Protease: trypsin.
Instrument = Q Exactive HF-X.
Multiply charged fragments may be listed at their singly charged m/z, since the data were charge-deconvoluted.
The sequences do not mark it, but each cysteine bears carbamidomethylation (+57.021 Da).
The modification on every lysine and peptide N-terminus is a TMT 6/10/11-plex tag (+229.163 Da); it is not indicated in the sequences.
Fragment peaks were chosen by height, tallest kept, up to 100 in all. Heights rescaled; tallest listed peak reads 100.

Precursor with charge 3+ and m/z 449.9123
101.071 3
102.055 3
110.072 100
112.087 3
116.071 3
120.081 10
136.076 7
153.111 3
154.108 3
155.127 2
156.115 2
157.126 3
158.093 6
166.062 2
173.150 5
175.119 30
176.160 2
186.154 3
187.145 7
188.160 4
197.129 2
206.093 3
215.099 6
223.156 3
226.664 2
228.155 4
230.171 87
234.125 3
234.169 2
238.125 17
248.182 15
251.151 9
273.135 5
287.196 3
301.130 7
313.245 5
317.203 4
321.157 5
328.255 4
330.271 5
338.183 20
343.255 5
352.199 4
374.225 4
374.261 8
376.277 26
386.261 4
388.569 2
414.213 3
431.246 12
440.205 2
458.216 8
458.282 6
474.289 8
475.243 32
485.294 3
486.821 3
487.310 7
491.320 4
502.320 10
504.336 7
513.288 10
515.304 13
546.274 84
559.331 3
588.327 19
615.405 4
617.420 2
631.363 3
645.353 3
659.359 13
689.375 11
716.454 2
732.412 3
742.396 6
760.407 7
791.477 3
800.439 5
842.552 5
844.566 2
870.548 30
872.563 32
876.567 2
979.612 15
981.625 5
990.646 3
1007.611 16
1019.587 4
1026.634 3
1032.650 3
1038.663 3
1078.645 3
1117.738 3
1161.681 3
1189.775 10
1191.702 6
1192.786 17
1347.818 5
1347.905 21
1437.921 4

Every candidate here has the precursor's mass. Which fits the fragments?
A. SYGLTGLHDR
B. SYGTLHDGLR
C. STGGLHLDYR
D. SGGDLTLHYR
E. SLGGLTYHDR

D - SGGDLTLHYR. Ion matches (b and y): 2 for A, 2 for B, 3 for C, 12 for D and 3 for E.

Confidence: confident, 99%
Fragment assignments:
110.07: Imm-H
112.09: Imm-R-NH3
136.08: Imm-Y
158.09: y1-NH3
175.12: y1
223.16: internal-LH-CO
230.17: whole tag
238.13: y3(2+)
251.15: internal-LH
273.14: internal-HY-CO
301.13: internal-HY
317.20: b1
321.16: y2-NH3
338.18: y2
352.20: internal-TLH
374.23: b2
414.21: internal-LHY
431.25: b3
458.22: y3-NH3
475.24: y3
546.27: b4
588.33: y4
631.36: a5
659.36: b5
689.38: y5
732.41: a6
742.40: b6-H2O
760.41: b6